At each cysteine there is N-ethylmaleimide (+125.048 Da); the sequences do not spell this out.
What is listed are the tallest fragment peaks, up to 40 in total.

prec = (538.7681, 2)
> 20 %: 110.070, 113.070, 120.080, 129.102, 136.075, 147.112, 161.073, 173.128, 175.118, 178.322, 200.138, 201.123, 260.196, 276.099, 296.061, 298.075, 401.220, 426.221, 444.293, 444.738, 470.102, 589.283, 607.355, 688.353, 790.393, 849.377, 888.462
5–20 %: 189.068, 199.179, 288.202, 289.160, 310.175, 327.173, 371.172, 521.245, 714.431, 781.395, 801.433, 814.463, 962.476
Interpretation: GMSIVYHNR
Certainty: secure, 99%
Molecular formula: C46H73N15O13S
Precursor error: -1.5 ppm
Intensity explained: 50%
Bond coverage: 7 of 8
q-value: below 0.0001
Neutral mass: 1075.522 Da
Order not fixed by the main ion series: G1-M2
Identified fragments: y1 (175.118); y2 (289.160); y3 (426.221); y4 (589.283); y5 (688.353); y6 (801.433); y6²⁺ (401.220); y7 (888.462); y7²⁺ (444.738); b2 (189.068); b3 (276.099); b4-H2O (371.172); a2 (161.073); int. SI-CO (173.128); int. SI (201.123); Imm-H (110.070); Imm-Y (136.075)

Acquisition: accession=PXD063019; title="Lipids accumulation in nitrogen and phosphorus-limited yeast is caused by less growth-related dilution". The study's record names Yarrowia lipolytica and Rhodotorula toruloides. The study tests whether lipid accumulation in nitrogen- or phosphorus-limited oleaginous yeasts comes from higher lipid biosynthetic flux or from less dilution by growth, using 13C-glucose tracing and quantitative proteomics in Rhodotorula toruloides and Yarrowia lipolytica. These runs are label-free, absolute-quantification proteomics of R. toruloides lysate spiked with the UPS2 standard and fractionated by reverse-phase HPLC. Sample conditions: strain: IFO0880; material: cells; method: label-free data-dependent acquisition, Orbitrap Fusion Lumos. The peptides come from proteins digested with trypsin. The fragments were produced by HCD.